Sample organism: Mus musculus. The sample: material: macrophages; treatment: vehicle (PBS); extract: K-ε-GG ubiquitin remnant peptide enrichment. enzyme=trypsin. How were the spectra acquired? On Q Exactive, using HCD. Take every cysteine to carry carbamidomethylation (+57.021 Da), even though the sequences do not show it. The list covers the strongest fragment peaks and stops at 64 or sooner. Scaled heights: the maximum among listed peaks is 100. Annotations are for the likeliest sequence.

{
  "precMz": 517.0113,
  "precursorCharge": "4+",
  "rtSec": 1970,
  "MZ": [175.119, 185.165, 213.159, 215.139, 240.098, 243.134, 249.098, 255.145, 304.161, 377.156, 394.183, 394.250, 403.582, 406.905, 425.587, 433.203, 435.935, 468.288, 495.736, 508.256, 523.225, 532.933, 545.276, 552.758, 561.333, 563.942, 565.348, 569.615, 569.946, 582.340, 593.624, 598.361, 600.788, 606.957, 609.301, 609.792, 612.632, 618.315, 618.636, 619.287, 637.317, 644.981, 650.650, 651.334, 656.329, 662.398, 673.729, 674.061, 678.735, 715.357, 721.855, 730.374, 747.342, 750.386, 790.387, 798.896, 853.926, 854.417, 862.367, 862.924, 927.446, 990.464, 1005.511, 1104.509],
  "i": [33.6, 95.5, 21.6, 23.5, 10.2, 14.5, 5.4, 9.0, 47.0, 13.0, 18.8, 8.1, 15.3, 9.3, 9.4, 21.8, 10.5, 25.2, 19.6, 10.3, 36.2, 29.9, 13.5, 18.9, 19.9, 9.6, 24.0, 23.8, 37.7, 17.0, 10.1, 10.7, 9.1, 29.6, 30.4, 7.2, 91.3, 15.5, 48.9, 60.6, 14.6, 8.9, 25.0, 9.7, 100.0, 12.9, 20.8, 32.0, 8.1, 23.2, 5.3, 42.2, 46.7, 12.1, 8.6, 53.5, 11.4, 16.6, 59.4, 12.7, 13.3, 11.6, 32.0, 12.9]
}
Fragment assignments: 523.225 b6, 175.119 y1, 1005.511 y7, 715.357 y11²⁺, 394.183 b5
Peptide candidates:
#1 HGAGAEISTVHPEQYAK(gg)R, strong, 90%
Modified residues: a diglycine remnant of ubiquitin on K17
Chemical formula: C88H137N29O29
Precursor error: +1.2 ppm
Protein: Phosphatidylinositol 5-phosphate 4-kinase type-2 gamma (Pip4k2c, Q91XU3)
Order not fixed by the main ion series: H1-A5, S8-H11, P12-K17